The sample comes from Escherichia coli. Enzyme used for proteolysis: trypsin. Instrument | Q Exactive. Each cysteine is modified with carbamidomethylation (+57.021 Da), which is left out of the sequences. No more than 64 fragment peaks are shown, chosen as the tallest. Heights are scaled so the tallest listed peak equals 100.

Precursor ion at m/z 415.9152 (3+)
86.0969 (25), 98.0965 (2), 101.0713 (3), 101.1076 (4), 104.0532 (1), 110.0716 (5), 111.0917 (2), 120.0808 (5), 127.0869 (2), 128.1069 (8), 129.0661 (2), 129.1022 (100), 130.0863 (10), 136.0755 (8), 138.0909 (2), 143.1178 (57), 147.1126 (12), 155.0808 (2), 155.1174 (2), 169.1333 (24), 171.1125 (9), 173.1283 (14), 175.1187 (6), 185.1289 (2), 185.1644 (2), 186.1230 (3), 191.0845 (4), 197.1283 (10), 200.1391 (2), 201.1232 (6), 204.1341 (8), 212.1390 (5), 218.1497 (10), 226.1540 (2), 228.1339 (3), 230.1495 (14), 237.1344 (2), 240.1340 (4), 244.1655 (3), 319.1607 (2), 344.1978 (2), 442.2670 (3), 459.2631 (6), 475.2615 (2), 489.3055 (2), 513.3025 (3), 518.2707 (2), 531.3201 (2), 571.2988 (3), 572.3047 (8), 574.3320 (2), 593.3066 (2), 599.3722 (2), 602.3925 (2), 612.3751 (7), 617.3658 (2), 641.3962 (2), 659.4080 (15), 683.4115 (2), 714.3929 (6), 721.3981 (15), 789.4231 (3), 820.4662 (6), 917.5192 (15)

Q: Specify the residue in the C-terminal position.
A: Lysine (K)

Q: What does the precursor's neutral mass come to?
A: It is 1244.724 Da, since (m/z − 1.00728) × 3 gives that value.

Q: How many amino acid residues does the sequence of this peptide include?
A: 11 residues long.

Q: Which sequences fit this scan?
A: VTKPVFVRN(deam)GK
Estimated confidence: 99%

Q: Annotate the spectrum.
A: 101.1076 = imm K | 120.0808 = imm F | 129.1022 = y1-H2O | 130.0863 = y1-NH3 | 147.1126 = y1 | 173.1283 = a2 | 186.1230 = y2-H2O | 201.1232 = b2 | 204.1341 = y2 | 319.1607 = y3 | 344.1978 = internal PVF | 459.2631 = y8++ | 475.2615 = y4 | 518.2707 = internal FVRN(deam) | 574.3320 = y5 | 714.3929 = internal PVFVRN(deam) | 721.3981 = y6 | 820.4662 = y7 | 917.5192 = y8